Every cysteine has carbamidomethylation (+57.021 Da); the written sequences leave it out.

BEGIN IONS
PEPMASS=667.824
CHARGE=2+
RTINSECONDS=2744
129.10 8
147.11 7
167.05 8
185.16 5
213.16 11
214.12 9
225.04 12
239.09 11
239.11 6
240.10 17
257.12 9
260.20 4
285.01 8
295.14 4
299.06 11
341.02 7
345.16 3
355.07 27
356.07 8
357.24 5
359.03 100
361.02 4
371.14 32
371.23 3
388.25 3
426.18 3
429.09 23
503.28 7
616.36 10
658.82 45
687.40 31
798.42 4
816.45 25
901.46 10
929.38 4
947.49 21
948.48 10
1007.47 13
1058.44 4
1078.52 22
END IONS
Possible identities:
1) QQMMEALDQLK | 0.99
Theoretical neutral mass: 1333.6370 Da
Matched intensity: 46%
Bond coverage: 9 of 10
Protein: Coiled-coil domain-containing protein 110 (CCDC110, Q8TBZ0)
Position in protein: 537-547
Protein's organism: Homo sapiens
Order not shown by the fragments: none
Peak assignments:
658.82 parent-H2O++
371.14 b3-NH3
687.40 y6
816.45 y7
1078.52 y9
947.49 y8
240.10 b2-NH3
616.36 y5
257.12 b2
129.10 y1-H2O
503.28 y4
147.11 y1
239.11 b2-H2O
260.20 y2
929.38 b8-H2O
371.23 y3-NH3
388.25 y3

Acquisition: This one is from Homo sapiens. Proteolytic enzyme: trypsin. For these spectra the fragmentation method was HCD.